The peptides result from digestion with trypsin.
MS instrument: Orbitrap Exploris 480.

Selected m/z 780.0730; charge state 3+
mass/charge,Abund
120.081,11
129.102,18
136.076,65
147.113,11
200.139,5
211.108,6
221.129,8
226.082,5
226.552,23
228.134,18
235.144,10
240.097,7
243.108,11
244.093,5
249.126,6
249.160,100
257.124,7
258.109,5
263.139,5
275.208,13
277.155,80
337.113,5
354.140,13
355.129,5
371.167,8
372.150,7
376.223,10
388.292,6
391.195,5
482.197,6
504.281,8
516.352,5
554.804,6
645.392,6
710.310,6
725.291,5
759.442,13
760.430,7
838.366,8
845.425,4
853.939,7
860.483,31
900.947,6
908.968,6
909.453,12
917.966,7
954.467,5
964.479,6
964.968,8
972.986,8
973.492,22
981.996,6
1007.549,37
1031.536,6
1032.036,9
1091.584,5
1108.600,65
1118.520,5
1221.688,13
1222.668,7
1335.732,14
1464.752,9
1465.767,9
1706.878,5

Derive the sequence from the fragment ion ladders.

In neutral form, the 3+ precursor at m/z 780.0730 has a mass of 2337.197 Da.

y ions in order from the C-terminus, measured from water plus a proton (19.018):
y1 147.113: +128.095 = K
y2 275.208: +128.095 = K
y3 388.292: +113.084 = L/I
y4 516.352: +128.060 = Q
y5 645.392: +129.040 = E
y6 759.442: +114.050 = N
y7 860.483: +101.041 = T
y8 1007.549: +147.066 = F
y9 1108.600: +101.051 = T
y10 1221.688: +113.088 = L/I
y11 1335.732: +114.044 = N
y? 1706.878: +371.146 = a gap (residues unknown)
MH+ - last y ion: 631.33 = a gap (residues unknown)

b-ion series, N-terminus onward, starting at 1.007 (a proton):
b2 277.155: +276.148 = maybe L/I + Y; order not shown
b3 376.223: +99.068 = V
b4 504.281: +128.058 = Q

Given the precursor mass, the b ion at 504.281 and the y ion at 1706.878 break bonds that are 128.05 apart: Q

These singly charged ions give only part of the sequence: <gap 276.148>VQQ<gap 371.146>NLTFTNEQLKK. Leu and Ile weigh the same, so both are written L.

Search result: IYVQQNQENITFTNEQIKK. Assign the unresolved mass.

276.148 = IY (calculated 276.147)
371.146 = NQE (calculated 371.144)
Calculated mass 2337.196 Da; observed 2337.197 Da.

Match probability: 0.99
Peak annotations: 249.16 a2; 277.16 b2; 136.08 imm(Y); 1108.60 y9; 1007.55 y8; 860.48 y7; 973.49 y16-17(2+); 228.13 int VQ; 129.10 y1-18; 1335.73 y11; 1221.69 y10; 759.44 y6; 275.21 y2; 354.14 int NQE-18; 909.45 y15-17(2+); 120.08 imm(F); 147.11 y1; 243.11 int QN; 235.14 int YV-28; 376.22 b3; 1032.04 y17(2+) iso1; 371.17 int QQN; 504.28 b4; 972.99 y16-18(2+); 853.94 y14(2+); 240.10 int QE-18; 257.12 int QQ; 372.15 int NQE; 917.97 y15(2+); 645.39 y5; 1031.54 y17(2+); 554.80 y9(2+); 908.97 y15-18(2+); 982.00 y16(2+); 388.29 y3; 263.14 int YV; 258.11 int QE; 1091.58 y9-17; 200.14 int VQ-28; 516.35 y4; 1706.88 y14; 391.20 int YVQ; 244.09 int EN; 226.08 int EN-18; 845.43 y14-17(2+)